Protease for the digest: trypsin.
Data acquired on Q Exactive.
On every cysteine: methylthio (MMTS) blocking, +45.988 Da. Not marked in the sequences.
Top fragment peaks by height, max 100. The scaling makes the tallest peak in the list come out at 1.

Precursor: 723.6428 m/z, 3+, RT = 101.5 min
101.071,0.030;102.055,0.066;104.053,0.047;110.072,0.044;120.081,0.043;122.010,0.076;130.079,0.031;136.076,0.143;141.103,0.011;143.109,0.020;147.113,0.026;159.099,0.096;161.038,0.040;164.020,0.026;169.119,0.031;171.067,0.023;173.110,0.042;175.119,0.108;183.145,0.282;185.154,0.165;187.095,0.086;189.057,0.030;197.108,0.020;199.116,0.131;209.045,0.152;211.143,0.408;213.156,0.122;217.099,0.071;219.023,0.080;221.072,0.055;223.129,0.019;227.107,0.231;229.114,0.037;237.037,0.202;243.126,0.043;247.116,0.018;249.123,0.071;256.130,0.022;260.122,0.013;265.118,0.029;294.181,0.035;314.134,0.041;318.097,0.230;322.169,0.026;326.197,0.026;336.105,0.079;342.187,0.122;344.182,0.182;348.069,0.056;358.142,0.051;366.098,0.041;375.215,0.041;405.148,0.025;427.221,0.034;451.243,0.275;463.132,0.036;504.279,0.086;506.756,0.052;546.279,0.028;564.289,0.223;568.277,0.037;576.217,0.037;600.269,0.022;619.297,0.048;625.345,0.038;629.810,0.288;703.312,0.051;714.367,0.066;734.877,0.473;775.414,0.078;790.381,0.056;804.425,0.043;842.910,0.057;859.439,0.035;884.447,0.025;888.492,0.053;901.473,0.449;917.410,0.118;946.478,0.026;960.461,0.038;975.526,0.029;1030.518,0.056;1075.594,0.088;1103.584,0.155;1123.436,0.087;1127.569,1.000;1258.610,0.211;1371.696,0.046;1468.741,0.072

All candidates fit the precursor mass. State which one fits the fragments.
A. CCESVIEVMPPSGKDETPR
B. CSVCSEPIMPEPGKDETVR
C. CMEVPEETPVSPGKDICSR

The answer is B. Ion matches (b and y): 1 for A, 17 for B and 1 for C.

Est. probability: 0.99
Peak annotations: 102.06 -> E immonium; 104.05 -> M immonium; 122.01 -> a1; 175.12 -> y1; 209.05 -> a2; 211.14 -> PI internal; 219.02 -> b2-H2O; 237.04 -> b2; 314.13 -> SEP internal; 318.10 -> b3-H2O; 336.11 -> b3; 342.19 -> PIM internal; 358.14 -> MPE internal; 427.22 -> SEPI internal; 451.24 -> y8²⁺; 463.13 -> CSEP internal; 504.28 -> y4; 506.76 -> y9-H2O²⁺; 564.29 -> y10²⁺; 568.28 -> PIMPE internal; 629.81 -> y11²⁺; 734.88 -> y13²⁺; 804.43 -> y7; 842.91 -> y15²⁺; 884.45 -> y8-NH3; 901.47 -> y8; 917.41 -> y16²⁺; 1030.52 -> y9; 1127.57 -> y10; 1258.61 -> y11; 1371.70 -> y12; 1468.74 -> y13